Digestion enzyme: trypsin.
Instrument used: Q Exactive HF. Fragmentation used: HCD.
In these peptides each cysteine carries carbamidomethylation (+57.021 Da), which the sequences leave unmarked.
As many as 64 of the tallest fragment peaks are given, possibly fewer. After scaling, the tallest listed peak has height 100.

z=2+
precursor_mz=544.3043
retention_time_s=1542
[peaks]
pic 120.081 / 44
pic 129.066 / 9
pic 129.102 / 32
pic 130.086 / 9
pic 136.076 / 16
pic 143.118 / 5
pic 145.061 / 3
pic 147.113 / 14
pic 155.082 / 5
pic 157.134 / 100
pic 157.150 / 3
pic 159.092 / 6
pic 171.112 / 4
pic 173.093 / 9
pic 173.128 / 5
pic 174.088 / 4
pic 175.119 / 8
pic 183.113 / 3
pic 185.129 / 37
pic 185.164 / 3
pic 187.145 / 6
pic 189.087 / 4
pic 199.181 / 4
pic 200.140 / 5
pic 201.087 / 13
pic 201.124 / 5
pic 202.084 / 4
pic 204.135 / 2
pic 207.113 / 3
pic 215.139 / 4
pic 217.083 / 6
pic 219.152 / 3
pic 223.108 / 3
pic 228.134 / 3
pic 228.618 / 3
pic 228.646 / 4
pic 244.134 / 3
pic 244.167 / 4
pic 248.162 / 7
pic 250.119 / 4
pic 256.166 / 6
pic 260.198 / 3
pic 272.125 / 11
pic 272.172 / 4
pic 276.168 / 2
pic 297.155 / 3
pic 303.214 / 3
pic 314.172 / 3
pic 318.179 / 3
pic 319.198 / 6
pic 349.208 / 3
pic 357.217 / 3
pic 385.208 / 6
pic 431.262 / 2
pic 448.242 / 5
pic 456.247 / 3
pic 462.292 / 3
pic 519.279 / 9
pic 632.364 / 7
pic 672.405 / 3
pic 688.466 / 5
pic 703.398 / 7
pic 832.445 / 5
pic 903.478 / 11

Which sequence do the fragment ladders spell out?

The precursor ion (m/z 544.3043, charge 2+) has a neutral mass of 1086.594 Da.

The y ladder begins at 19.018 (water plus a proton) and is read from the C-terminus:
y1 147.113: +128.095 = K
y2 248.162: +101.049 = T
y3 319.198: +71.036 = A
y4 448.242: +129.044 = E
y5 519.279: +71.037 = A
y6 632.364: +113.085 = L/I
y7 703.398: +71.034 = A
y8 832.445: +129.047 = E
y9 903.478: +71.033 = A
From the end of the y ladder to the whole peptide (MH+): 184.12 = a mass that would fit A + L/I

Series: b; read from: N-terminus; start: a proton (1.007):
b2 185.129: +184.122 = a mass that would fit A + L/I
b3 256.166: +71.037 = A
b4 385.208: +129.042 = E
b5 456.247: +71.039 = A

Reading, N- to C-terminus: [184.122 Da]AEALAEATK (unresolved stretches are given as masses). Mass does not tell L from I, so L stands for either.

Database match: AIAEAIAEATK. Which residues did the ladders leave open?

- AI: calculated 184.121, observed 184.122
Total: 1086.592 Da calculated, 1086.594 Da from the precursor.

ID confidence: 99%
Assignments: 147.113 [y1]; 248.162 [y2]; 319.198 [y3]; 448.242 [y4]; 519.279 [y5]; 632.364 [y6]; 703.398 [y7]; 832.445 [y8]; 903.478 [y9]; 185.129 [b2]; 256.166 [b3]; 385.208 [b4]; 456.247 [b5]; 129.102 [y1-H2O]; 130.086 [y1-NH3]; 157.134 [a2]; 357.217 [a4]; 155.082 [internal AT-H2O]; 173.093 [internal AT]; 201.087 [internal AE]; 272.125 [internal AEA]; 314.172 [internal IAE]